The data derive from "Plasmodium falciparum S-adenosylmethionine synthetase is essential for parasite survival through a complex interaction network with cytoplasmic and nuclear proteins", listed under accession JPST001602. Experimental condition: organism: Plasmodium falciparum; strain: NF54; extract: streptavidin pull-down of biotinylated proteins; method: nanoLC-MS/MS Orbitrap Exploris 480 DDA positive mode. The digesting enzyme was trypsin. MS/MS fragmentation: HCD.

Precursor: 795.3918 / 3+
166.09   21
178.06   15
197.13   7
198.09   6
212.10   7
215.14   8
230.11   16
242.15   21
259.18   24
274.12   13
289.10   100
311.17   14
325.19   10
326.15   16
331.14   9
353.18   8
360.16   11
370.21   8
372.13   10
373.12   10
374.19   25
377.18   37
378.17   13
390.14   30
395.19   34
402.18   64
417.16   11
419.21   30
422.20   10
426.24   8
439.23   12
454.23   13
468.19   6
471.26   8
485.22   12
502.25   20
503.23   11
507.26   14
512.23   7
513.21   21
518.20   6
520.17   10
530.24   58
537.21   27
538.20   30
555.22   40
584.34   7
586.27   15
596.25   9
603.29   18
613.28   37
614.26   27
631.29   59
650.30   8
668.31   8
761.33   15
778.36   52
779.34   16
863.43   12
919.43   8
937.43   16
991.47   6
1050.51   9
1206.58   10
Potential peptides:
* ELDIHTNNIQNTQDQITQMK	good
Share of listed intensity explained: 7%
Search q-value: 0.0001
Matched peaks:
mz,ion
215.14,a2
507.26,y4
863.43,y7
919.43,b8-H2O
937.43,b8
991.47,y8
1050.51,b9
1206.58,y10